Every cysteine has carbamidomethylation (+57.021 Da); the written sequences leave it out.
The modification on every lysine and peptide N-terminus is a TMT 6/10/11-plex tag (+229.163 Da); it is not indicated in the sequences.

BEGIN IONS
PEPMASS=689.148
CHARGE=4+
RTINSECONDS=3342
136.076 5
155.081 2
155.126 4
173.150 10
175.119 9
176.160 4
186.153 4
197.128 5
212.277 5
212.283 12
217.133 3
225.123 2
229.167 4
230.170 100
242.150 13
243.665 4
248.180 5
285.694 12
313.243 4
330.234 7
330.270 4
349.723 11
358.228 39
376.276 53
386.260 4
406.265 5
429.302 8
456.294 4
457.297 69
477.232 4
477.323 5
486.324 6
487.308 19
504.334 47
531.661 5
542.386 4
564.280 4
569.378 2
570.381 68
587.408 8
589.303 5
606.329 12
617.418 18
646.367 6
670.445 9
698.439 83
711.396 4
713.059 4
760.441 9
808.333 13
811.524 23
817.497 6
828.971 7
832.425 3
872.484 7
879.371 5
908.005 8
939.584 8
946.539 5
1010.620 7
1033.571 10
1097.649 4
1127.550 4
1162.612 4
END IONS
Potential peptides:
  QVLQLQASHKESEEALQK: secure
Calculated mass: 2752.5692 Da | Bond coverage: 16 of 17 | Measured neutral mass: 2752.563 Da
Ions assigned: whole tag (230.170) | int. LQ (242.150) | a1 (330.234) | b1 (358.228) | y1 (376.276) | a2 (429.302) | b2 (457.297) | y2-H2O (486.324) | y2-NH3 (487.308) | y2 (504.334) | a3 (542.386) | b3 (570.381) | y3 (617.418) | b13^3 (646.367) | y4-H2O (670.445) | b4 (698.439) | int. SHKE (711.396) | b15^3 (713.059) | y9^2 (760.441) | b5 (811.524) | y5 (817.497) | y10^2 (828.971) | y11^2 (872.484) | y12^2 (908.005) | b6 (939.584) | y6 (946.539) | b7 (1010.620) | y7 (1033.571) | b8 (1097.649) | y8 (1162.612)

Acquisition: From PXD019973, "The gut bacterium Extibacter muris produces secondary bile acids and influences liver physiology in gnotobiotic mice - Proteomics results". The biological source of the sample is Mus musculus. Liver lysed in urea/CHAPS buffer, desalted, TMT-10-plex labelled; nano-UPLC (C18, 150 min gradient) on Q Exactive HF; search against mouse UniProt in ProteomeDiscoverer 2.2. Sample details: material: liver. The protease used was trypsin. Acquired on Q Exactive HF.